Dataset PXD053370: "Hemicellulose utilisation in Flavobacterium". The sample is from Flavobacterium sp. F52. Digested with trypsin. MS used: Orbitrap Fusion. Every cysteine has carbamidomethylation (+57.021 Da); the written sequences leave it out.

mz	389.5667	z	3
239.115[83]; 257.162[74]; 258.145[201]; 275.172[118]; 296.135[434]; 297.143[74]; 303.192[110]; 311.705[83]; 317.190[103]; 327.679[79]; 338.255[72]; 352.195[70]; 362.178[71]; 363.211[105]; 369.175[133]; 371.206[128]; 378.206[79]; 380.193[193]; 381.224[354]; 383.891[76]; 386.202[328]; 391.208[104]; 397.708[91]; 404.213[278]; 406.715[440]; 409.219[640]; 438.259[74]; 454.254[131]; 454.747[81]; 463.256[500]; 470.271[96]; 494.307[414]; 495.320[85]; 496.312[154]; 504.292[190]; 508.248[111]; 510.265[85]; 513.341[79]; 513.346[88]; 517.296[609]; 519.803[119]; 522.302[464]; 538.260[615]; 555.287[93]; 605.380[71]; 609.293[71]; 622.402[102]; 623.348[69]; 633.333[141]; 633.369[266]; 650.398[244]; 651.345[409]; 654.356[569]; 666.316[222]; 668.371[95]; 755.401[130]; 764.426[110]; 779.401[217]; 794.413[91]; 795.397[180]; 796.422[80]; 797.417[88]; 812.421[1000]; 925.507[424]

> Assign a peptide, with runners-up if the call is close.
  KILGTHIEQK, 0.99

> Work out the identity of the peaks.
239.115 -> internal TH; 257.162 -> y2-H2O; 258.145 -> y2-NH3; 275.172 -> y2; 296.135 -> internal GTH; 317.190 -> b6-NH3 2+; 327.679 -> y5 2+; 352.195 -> internal THI; 378.206 -> y6 2+; 380.193 -> internal HIE; 383.891 -> prec-NH3 3+; 386.202 -> y3-H2O; 397.708 -> y7-H2O 2+; 404.213 -> y3; 406.715 -> y7 2+; 409.219 -> internal LGTH; 438.259 -> b8-NH3 2+; 454.254 -> y8-H2O 2+; 454.747 -> y8-NH3 2+; 463.256 -> y8 2+; 495.320 -> b5-H2O; 496.312 -> b5-NH3; 508.248 -> internal HIEQ; 513.341 -> b5; 517.296 -> y4; 519.803 -> y9 2+; 622.402 -> a6; 633.369 -> b6-NH3; 650.398 -> b6; 654.356 -> y5; 755.401 -> y6; 794.413 -> y7-H2O; 795.397 -> y7-NH3; 812.421 -> y7; 925.507 -> y8

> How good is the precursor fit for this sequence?
The error is -3.1 ppm, given a calculated m/z of 389.5679.

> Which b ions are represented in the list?
b5 and b6.